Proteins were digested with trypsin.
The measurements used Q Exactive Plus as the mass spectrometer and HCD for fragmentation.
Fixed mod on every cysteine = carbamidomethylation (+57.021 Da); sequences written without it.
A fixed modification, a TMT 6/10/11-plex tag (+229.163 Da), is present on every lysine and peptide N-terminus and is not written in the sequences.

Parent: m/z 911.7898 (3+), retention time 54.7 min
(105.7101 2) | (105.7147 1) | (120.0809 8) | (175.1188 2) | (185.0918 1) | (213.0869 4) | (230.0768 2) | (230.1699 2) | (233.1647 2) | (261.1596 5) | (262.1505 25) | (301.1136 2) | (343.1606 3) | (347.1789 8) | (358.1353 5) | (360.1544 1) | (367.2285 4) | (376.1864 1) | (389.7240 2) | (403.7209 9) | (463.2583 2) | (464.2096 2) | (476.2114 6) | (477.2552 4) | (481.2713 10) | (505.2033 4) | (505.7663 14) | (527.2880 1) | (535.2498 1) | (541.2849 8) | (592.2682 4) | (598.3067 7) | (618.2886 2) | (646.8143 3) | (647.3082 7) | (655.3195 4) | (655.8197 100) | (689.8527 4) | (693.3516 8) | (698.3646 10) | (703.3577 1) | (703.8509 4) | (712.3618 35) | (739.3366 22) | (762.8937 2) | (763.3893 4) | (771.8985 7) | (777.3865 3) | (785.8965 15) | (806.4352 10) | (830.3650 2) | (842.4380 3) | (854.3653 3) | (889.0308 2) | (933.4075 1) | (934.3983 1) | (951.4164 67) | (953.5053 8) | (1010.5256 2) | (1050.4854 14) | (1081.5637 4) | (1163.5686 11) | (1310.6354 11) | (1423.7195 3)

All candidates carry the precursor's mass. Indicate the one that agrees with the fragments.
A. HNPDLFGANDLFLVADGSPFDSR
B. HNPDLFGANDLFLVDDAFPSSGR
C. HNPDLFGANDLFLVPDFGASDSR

Chosen: C (HNPDLFGANDLFLVPDFGASDSR). Matched ions (b and y): 25 for A, 24 for B and 30 for C.

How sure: 0.99
Annotated peaks:
655.82	b10^2
951.42	y9
712.36	b11^2
262.15	y2
739.34	y7
785.90	b12^2
1050.49	y10
505.77	b7^2
1310.64	b10
1163.57	y11
806.44	b5
481.27	b2
403.72	b5^2
541.28	b8^2
347.18	b4^2
953.51	b6
120.08	F immonium
693.35	b4
647.31	b10-NH3^2
598.31	b9^2
476.21	y9^2
358.14	internal GAND
261.16	internal LF
477.26	b6^2
213.09	internal PD
592.27	y6
703.85	b11-NH3^2
1081.56	b8
367.23	b1
854.37	y8
646.81	b10-H2O^2
1423.72	b11
777.39	b12-NH3^2
842.44	b13^2
343.16	internal NDL
230.08	internal ND
233.16	internal LF-CO
1010.53	b7
175.12	y1
463.26	b2-H2O
230.17	intact tag
301.11	internal AND
464.21	y4
934.40	y9-NH3
376.19	internal DLF
360.15	y3-NH3
703.36	b11-H2O^2
933.41	y9-H2O
535.25	y5
185.09	internal PD-CO